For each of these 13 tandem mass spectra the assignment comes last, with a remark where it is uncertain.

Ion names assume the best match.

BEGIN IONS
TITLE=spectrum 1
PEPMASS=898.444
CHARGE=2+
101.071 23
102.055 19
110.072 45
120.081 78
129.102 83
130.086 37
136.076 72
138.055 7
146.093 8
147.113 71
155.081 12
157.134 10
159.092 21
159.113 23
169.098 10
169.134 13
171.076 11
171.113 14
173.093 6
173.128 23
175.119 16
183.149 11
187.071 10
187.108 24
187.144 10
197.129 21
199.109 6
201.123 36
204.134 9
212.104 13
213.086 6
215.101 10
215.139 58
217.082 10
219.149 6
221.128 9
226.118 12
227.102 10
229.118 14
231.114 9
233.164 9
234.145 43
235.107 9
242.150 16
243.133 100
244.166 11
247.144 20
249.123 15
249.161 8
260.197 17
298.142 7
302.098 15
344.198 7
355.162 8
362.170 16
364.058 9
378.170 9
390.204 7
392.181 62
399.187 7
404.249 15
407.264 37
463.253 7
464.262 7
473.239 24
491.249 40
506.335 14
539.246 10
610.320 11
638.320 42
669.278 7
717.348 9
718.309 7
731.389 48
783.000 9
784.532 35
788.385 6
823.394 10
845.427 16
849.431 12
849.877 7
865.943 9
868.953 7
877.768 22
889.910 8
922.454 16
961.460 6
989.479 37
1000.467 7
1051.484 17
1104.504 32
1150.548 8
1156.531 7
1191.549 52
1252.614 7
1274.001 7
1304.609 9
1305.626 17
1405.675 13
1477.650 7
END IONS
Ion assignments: 147.113 -> y1 +K; 234.145 -> y2 +S; 404.249 -> y4 +AV; 731.389 -> y7 +PTE; 845.427 -> y8 +N; 989.479 -> y10 +GS; 1104.504 -> y11 +D; 1191.549 -> y12 +S; 1304.609 -> y13 +L; 1405.675 -> y14 +T; 243.133 -> b2 +LE; 390.204 -> b3 +F; 491.249 -> b4 +T; 129.102 -> y1-H2O; 130.086 -> y1-NH3; 473.239 -> b4-H2O; 788.385 -> b7-H2O; 215.139 -> a2; 463.253 -> a4; 399.187 -> PTEA internal; 102.055 -> imm. E; 120.081 -> imm. F
Top candidate: LEFTLSDGSNPTEAVSK via the M+1 peak (0.99)

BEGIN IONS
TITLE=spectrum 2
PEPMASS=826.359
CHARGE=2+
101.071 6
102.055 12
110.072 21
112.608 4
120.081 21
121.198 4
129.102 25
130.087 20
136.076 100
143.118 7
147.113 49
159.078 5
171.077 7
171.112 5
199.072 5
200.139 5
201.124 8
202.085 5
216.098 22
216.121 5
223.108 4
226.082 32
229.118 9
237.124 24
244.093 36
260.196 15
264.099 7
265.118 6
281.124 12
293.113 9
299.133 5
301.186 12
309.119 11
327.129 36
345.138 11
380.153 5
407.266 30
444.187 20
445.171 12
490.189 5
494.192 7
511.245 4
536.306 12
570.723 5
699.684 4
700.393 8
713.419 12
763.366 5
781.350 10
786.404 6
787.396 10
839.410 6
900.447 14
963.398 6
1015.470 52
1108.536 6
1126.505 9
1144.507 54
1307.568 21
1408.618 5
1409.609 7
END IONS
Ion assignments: 147.113 -> y1 +K; 260.196 -> y2 +L; 407.266 -> y3 +F; 536.306 -> y4 +E; 786.404 -> y6 +SY; 900.447 -> y7 +N; 1015.470 -> y8 +D; 1144.507 -> y9 +E; 1307.568 -> y10 +Y; 1408.618 -> y11 +T; 244.093 -> b2 +EN; 345.138 -> b3 +T; 129.102 -> y1-H2O; 130.087 -> y1-NH3; 1126.505 -> y9-H2O; 226.082 -> b2-H2O; 327.129 -> b3-H2O; 490.189 -> b4-H2O; 102.055 -> a1; 216.098 -> a2; 237.124 -> TY-CO internal; 265.118 -> TY internal; 293.113 -> YE internal; 120.081 -> imm. F; 136.076 -> imm. Y; 1409.609 -> y11 13C
Top candidate: ENTYEDNSYEFLK (0.99)

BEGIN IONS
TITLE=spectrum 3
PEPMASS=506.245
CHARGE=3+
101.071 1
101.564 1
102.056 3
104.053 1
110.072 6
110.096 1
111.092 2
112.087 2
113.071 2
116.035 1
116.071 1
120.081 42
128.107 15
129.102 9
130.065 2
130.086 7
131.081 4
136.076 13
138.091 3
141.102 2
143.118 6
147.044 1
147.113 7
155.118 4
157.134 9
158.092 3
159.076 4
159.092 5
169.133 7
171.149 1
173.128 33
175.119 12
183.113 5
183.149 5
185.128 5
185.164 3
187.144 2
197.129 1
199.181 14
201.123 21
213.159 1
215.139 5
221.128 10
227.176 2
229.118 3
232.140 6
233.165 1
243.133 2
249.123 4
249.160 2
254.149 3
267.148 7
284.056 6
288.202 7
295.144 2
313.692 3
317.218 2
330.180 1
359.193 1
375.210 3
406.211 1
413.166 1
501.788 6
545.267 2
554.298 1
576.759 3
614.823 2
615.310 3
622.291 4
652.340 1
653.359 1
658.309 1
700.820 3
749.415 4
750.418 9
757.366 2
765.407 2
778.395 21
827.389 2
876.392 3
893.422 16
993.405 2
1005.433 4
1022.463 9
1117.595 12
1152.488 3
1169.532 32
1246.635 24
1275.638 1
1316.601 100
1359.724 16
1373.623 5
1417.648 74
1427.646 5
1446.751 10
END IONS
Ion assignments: 175.119 -> y1 +R; 232.140 -> y2 +G; 622.291 -> y5 +N[Deamidated]FQ; 778.395 -> y6 +R; 893.422 -> y7 +D; 1022.463 -> y8 +E; 1169.532 -> y9 +F; 1316.601 -> y10 +F; 1417.648 -> y11 +T; 201.123 -> b2 +VT; 158.092 -> y1-NH3; 876.392 -> y7-NH3; 1005.433 -> y8-NH3; 576.759 -> y9-NH3^2; 700.820 -> y11-NH3^2; 183.113 -> b2-H2O; 330.180 -> b3-H2O; 173.128 -> a2; 221.128 -> TF-CO internal; 249.123 -> TF internal; 267.148 -> FF-CO internal; 295.144 -> FF internal; 101.071 -> imm. Q; 102.056 -> imm. E; 112.087 -> imm. R-NH3; 120.081 -> imm. F
Top candidate: VTFFEDRN[Deamidated]FQGR (0.65); or VTFFEDRNFQ[Deamidated]GR (0.30)

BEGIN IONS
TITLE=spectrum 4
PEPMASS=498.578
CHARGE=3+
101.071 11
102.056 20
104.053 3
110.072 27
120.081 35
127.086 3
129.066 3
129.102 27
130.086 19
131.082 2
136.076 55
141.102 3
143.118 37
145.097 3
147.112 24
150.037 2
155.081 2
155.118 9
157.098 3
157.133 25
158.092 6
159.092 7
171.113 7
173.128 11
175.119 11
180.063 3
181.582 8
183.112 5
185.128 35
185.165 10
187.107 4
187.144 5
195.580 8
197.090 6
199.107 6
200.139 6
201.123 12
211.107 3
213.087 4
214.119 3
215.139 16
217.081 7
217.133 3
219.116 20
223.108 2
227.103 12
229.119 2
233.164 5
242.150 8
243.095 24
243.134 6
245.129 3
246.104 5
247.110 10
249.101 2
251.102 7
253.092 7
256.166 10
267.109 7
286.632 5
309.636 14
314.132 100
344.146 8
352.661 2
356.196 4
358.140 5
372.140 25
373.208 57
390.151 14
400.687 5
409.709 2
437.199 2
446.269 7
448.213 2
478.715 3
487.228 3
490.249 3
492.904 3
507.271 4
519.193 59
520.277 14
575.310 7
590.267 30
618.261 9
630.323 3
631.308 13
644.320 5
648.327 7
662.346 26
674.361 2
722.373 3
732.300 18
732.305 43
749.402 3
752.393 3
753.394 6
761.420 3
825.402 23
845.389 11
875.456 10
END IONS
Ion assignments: 147.112 -> y1 +K; 373.208 -> y3 +PE; 187.107 -> y3^2; 520.277 -> y4 +F; 648.327 -> y5 +Q; 761.420 -> y6 +I; 875.456 -> y7 +N; 253.092 -> b2 +HD; 390.151 -> b3 +H; 195.580 -> b3^2; 519.193 -> b4 +E; 618.261 -> b5 +V; 309.636 -> b5^2; 732.305 -> b6 +N; 845.389 -> b7 +I; 487.228 -> b8^2 +Q; 129.102 -> y1-H2O; 130.086 -> y1-NH3; 630.323 -> y5-H2O; 631.308 -> y5-NH3; 372.140 -> b3-H2O; 358.140 -> b6-NH3^2; 478.715 -> b8-NH3^2; 590.267 -> a5; 101.071 -> imm. Q; 102.056 -> imm. E; 110.072 -> imm. H; 120.081 -> imm. F
Top candidate: HDHEVNIQFPEK via the M+1 peak (0.99)

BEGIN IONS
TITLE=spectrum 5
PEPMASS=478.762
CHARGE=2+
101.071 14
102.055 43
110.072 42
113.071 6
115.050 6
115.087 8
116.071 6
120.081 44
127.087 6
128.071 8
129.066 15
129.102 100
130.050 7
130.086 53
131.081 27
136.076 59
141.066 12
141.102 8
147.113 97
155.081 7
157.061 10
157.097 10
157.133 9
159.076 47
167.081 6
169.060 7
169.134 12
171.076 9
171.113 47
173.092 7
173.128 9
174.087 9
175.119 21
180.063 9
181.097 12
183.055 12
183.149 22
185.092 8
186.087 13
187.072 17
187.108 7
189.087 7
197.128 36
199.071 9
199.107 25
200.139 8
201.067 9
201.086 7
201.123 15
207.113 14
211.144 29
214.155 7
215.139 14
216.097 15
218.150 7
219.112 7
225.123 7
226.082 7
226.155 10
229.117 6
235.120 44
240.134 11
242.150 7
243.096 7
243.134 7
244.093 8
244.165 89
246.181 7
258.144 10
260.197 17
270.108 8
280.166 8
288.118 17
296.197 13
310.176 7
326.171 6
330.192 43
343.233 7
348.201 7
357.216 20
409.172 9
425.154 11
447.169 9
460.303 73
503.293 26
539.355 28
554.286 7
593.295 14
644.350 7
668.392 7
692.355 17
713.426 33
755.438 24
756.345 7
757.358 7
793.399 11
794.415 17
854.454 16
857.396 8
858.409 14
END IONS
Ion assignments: 147.113 -> y1 +K; 244.165 -> y2 +P; 343.233 -> y3 +V; 539.355 -> y5 +PV; 668.392 -> y6 +E; 854.454 -> y8 +GE; 159.076 -> b2 +TG; 288.118 -> b3 +E; 129.102 -> y1-H2O; 130.086 -> y1-NH3; 226.155 -> y2-H2O; 141.066 -> b2-H2O; 270.108 -> b3-H2O; 131.081 -> a2; 296.197 -> PVV internal; 326.171 -> EPV internal; 102.055 -> imm. E
Top candidate: TGEEPVVPK via the M+1 peak (0.99)

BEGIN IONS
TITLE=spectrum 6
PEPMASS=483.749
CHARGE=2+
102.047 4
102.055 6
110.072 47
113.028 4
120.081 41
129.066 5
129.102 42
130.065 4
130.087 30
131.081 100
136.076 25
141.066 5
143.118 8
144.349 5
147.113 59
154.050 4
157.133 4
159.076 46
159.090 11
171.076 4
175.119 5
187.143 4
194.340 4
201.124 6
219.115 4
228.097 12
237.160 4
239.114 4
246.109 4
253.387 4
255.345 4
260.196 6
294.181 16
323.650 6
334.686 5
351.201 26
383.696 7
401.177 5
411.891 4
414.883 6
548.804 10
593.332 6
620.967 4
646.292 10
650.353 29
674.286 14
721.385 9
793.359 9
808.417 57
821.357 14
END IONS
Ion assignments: 147.113 -> y1 +K; 294.181 -> y2 +F; 351.201 -> y3 +G; 593.332 -> y5 +LE; 650.353 -> y6 +G; 721.385 -> y7 +A; 808.417 -> y8 +S; 159.076 -> b2 +SA; 246.109 -> b3 +S; 129.102 -> y1-H2O; 130.087 -> y1-NH3; 141.066 -> b2-H2O; 228.097 -> b3-H2O; 131.081 -> a2; 129.066 -> AG internal; 102.055 -> imm. E; 120.081 -> imm. F
Top candidate: SASAGLEGFK (0.99)

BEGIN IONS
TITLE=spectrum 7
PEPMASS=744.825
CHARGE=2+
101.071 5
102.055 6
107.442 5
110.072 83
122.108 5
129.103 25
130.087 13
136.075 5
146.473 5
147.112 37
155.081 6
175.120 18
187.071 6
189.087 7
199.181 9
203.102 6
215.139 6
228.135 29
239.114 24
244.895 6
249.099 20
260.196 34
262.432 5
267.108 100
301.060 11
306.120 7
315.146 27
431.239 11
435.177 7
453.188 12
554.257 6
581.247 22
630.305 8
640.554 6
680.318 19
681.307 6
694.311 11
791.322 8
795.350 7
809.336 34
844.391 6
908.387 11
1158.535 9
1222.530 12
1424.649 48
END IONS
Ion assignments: 147.112 -> y1 +K; 260.196 -> y2 +I; 694.311 -> y6; 809.336 -> y7 +N[Deamidated]; 908.387 -> y8 +V; 1222.530 -> y10 +WQ; 267.108 -> b2 +HE; 453.188 -> b3 +W; 581.247 -> b4 +Q; 680.318 -> b5 +V; 795.350 -> b6 +N[Deamidated]; 129.103 -> y1-H2O; 130.087 -> y1-NH3; 630.305 -> y6-CH4SO; 791.322 -> y7-H2O; 1158.535 -> y10-CH4SO; 249.099 -> b2-H2O; 435.177 -> b3-H2O; 239.114 -> a2; 228.135 -> QV internal; 315.146 -> WQ internal; 101.071 -> imm. Q; 102.055 -> imm. E; 110.072 -> imm. H
Top candidate: HEWQVN[Deamidated]GM[Oxidation]DDIK (0.99)

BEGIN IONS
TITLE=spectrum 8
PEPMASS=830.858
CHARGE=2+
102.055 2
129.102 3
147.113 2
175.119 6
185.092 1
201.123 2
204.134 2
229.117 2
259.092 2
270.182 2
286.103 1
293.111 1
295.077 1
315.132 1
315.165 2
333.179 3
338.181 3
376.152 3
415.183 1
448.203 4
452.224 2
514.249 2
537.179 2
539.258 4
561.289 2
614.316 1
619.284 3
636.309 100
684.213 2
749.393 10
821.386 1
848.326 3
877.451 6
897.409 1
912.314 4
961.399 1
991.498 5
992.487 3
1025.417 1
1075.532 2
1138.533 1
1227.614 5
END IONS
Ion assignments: 175.119 -> y1 +R; 338.181 -> y2 +Y; 452.224 -> y3 +N; 539.258 -> y4 +S; 636.309 -> y5 +P; 749.393 -> y6 +I; 877.451 -> y7 +Q; 991.498 -> y8 +N; 1138.533 -> y9 +M[Oxidation]; 229.117 -> b2 +ID; 912.314 -> b7; 1025.417 -> b8 +I; 619.284 -> y5-NH3; 848.326 -> b7-CH4SO; 201.123 -> a2; 185.092 -> PS internal; 295.077 -> MM[Dioxidation] internal
Top candidate: IDMM[Dioxidation]M[Oxidation]NQIPSNYR (0.55); or IDM[Dioxidation]MM[Oxidation]NQIPSNYR (0.35)

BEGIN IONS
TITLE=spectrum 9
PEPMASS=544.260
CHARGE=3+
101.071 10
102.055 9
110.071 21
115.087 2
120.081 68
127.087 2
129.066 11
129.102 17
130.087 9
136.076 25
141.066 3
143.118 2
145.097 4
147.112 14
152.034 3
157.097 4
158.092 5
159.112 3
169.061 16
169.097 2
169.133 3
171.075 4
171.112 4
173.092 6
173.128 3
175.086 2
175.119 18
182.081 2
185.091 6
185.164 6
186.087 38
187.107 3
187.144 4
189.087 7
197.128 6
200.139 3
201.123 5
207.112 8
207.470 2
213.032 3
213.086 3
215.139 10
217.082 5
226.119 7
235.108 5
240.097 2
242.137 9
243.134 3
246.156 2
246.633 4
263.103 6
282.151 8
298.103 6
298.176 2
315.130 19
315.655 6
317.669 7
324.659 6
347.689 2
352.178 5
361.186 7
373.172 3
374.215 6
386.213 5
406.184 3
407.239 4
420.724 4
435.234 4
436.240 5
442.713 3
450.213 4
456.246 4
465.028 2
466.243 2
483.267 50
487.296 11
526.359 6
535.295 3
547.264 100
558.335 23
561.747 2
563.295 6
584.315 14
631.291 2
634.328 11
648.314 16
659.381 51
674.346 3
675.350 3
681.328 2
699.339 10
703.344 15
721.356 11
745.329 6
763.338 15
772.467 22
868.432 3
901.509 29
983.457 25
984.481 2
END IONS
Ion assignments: 175.119 -> y1 +R; 450.213 -> y3 +QM[Oxidation]; 547.264 -> y4 +P; 648.314 -> y5 +T; 324.659 -> y5^2; 763.338 -> y6 +D; 185.091 -> b2 +PS; 298.176 -> b3 +L; 435.234 -> b4 +H; 246.633 -> b5^2 +G; 563.295 -> b6 +A; 282.151 -> b6^2; 634.328 -> b7 +A; 317.669 -> b7^2; 721.356 -> b8 +S; 361.186 -> b8^2; 868.432 -> b9 +F; 983.457 -> b10 +D; 158.092 -> y1-NH3; 386.213 -> y3-CH4SO; 483.267 -> y4-CH4SO; 584.315 -> y5-CH4SO; 631.291 -> y5-NH3; 315.655 -> y5-H2O^2; 699.339 -> y6-CH4SO; 745.329 -> y6-H2O; 373.172 -> y6-H2O^2; 561.747 -> y10-NH3^2; 703.344 -> b8-H2O; 352.178 -> b8-H2O^2; 157.097 -> a2; 407.239 -> a4; 535.295 -> a6; 101.071 -> imm. Q; 110.071 -> imm. H; 120.081 -> imm. F
Top candidate: PSLHGAASFDTPQM[Oxidation]R (0.95)

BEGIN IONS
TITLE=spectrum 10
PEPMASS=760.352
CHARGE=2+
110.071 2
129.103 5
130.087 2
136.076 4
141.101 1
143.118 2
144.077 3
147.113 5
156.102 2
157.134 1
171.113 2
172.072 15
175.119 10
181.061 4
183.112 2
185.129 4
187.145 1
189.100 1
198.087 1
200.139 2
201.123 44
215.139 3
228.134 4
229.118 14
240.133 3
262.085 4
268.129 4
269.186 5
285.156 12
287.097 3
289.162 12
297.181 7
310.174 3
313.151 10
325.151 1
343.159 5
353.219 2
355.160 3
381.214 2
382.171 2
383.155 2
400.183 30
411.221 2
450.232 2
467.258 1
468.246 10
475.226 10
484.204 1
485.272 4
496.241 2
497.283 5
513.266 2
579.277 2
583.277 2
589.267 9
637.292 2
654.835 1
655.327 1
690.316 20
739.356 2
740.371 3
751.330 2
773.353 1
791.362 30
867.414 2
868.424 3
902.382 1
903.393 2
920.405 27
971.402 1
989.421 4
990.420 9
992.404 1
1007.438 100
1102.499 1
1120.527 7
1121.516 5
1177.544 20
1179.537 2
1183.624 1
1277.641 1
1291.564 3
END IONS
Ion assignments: 175.119 -> y1 +R; 289.162 -> y2 +N; 475.226 -> y4 +GE; 589.267 -> y5 +N; 690.316 -> y6 +T; 791.362 -> y7 +T; 920.405 -> y8 +E; 1007.438 -> y9 +S; 1120.527 -> y10 +L; 1177.544 -> y11 +G; 229.118 -> b2 +DL; 343.159 -> b3 +N; 400.183 -> b4 +G; 513.266 -> b5 +L; 1102.499 -> b11; 773.353 -> y7-H2O; 989.421 -> y9-H2O; 990.420 -> y9-NH3; 637.292 -> y12-H2O^2; 325.151 -> b3-H2O; 382.171 -> b4-H2O; 383.155 -> b4-NH3; 496.241 -> b5-NH3; 583.277 -> b6-NH3; 201.123 -> a2; 485.272 -> a5; 143.118 -> GL-CO internal; 144.077 -> NG-CO internal; 171.113 -> GL internal; 172.072 -> NG internal; 200.139 -> LN-CO internal; 228.134 -> LN internal; 285.156 -> LNG internal
Top candidate: DLNGLSETTNGENR (0.75)

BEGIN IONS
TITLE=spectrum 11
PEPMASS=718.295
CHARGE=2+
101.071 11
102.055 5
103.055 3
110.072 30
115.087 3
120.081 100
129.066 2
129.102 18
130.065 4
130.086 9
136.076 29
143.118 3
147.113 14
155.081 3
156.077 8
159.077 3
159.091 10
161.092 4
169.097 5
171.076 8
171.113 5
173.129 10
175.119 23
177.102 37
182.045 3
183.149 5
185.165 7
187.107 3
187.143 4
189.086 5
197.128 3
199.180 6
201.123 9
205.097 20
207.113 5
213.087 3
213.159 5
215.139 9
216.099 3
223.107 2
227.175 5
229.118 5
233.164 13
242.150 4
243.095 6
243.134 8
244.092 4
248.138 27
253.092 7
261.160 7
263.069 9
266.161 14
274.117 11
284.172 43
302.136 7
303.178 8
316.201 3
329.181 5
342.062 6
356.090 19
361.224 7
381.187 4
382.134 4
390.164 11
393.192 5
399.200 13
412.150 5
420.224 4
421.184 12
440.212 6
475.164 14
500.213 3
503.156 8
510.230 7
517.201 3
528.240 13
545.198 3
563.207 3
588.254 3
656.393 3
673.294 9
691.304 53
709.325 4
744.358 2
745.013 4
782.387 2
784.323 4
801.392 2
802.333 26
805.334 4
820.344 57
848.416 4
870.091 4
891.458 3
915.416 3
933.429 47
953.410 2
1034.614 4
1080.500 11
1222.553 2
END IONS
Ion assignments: 147.113 -> y1 +K; 284.172 -> y2 +H; 399.200 -> y3 +D; 528.240 -> y4 +E; 691.304 -> y5 +Y; 820.344 -> y6 +E; 933.429 -> y7 +L; 1080.500 -> y8 +F; 205.097 -> b2 +GF; 356.090 -> b3 +C[Trioxidation]; 503.156 -> b4 +F; 129.102 -> y1-H2O; 130.086 -> y1-NH3; 266.161 -> y2-H2O; 381.187 -> y3-H2O; 510.230 -> y4-H2O; 673.294 -> y5-H2O; 802.333 -> y6-H2O; 915.416 -> y7-H2O; 177.102 -> a2; 475.164 -> a4; 215.139 -> LE-CO internal; 233.164 -> FL-CO internal; 243.134 -> LE internal; 253.092 -> DH internal; 261.160 -> FL internal; 382.134 -> EDH internal; 412.150 -> C[Trioxidation]FL internal; 545.198 -> YEDH internal; 102.055 -> imm. E; 110.072 -> imm. H; 120.081 -> imm. F; 136.076 -> imm. Y
Top candidate: GFC[Trioxidation]FLEYEDHK (0.90)

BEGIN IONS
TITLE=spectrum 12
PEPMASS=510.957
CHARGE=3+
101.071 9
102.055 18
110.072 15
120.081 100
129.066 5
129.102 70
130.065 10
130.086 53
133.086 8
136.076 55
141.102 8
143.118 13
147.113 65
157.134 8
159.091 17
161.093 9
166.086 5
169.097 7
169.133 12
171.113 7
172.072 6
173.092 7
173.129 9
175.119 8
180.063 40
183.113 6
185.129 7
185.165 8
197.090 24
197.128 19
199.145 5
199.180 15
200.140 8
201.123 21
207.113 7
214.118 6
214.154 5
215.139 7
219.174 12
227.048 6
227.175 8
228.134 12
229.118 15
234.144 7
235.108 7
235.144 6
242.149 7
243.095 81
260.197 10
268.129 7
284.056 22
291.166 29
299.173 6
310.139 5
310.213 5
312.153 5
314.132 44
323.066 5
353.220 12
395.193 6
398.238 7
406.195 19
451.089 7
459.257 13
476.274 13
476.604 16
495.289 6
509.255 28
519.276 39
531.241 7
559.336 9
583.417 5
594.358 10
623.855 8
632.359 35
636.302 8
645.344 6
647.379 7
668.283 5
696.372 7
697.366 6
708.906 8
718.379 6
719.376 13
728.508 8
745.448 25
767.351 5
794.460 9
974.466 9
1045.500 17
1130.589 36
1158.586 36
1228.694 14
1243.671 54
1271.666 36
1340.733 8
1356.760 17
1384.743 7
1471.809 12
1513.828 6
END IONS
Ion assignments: 147.113 -> y1 +K; 260.197 -> y2 +I; 623.855 -> y11^2; 708.906 -> y13^2 +GL; 172.072 -> b2 +NG; 974.466 -> b9; 1045.500 -> b10 +A; 1158.586 -> b11 +L; 1271.666 -> b12 +I; 1384.743 -> b13 +I; 129.102 -> y1-H2O; 130.086 -> y1-NH3; 1228.694 -> y11-H2O; 268.129 -> b3-NH3; 1130.589 -> a11; 1243.671 -> a12; 1356.760 -> a13
Top candidate: NGLEVIVPNALIIK with a calcium ion in place of two protons (+37.947 Da) (unlocalised) (0.90)

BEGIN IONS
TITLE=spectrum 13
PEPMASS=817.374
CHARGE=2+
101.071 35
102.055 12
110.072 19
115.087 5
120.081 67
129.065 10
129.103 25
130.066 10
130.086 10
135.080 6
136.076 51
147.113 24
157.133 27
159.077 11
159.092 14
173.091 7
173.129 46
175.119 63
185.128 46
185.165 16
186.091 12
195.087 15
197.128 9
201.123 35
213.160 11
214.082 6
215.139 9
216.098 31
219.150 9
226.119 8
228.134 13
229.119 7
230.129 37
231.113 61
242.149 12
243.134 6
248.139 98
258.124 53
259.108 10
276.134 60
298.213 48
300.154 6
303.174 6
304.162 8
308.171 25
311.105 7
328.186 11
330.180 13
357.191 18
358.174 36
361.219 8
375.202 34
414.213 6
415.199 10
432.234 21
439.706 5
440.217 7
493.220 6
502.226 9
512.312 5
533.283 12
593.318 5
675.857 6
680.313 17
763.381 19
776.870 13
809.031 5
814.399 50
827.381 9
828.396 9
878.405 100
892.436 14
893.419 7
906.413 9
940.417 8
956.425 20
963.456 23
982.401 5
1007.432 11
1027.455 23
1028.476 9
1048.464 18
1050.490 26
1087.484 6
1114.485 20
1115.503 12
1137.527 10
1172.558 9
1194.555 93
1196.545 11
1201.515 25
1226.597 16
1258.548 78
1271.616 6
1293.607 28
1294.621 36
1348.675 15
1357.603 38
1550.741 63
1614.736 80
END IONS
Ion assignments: 175.119 -> y1 +R; 432.234 -> y3 +AW; 533.283 -> y4 +T; 680.313 -> y5 +M[Oxidation]; 827.381 -> y6 +F; 956.425 -> y7 +E; 1027.455 -> y8 +A; 1114.485 -> y9 +S; 1258.548 -> y11 +GS; 1357.603 -> y12 +V; 276.134 -> b2 +QF; 375.202 -> b3 +V; 1201.515 -> b11; 763.381 -> y6-CH4SO; 1050.490 -> y9-CH4SO; 1137.527 -> y10-CH4SO; 1194.555 -> y11-CH4SO; 258.124 -> b2-H2O; 259.108 -> b2-NH3; 357.191 -> b3-H2O; 358.174 -> b3-NH3; 414.213 -> b4-H2O; 415.199 -> b4-NH3; 502.226 -> b5-NH3; 101.071 -> a1; 248.139 -> a2; 304.162 -> FVG internal; 102.055 -> imm. E; 120.081 -> imm. F; 159.092 -> imm. W
Top candidate: QFVGSSAEFM[Oxidation]TAWR via the M+1 peak (0.90)

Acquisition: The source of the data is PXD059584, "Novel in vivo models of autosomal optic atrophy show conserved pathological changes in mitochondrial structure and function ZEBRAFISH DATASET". Sample origin: Danio rerio. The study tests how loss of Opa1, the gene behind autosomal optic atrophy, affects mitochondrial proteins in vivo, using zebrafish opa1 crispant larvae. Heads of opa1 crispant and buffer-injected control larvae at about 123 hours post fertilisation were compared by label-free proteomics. Cleaved with trypsin. MS used: Q Exactive. The software merged each recognised isotope cluster into one peak at charge 1.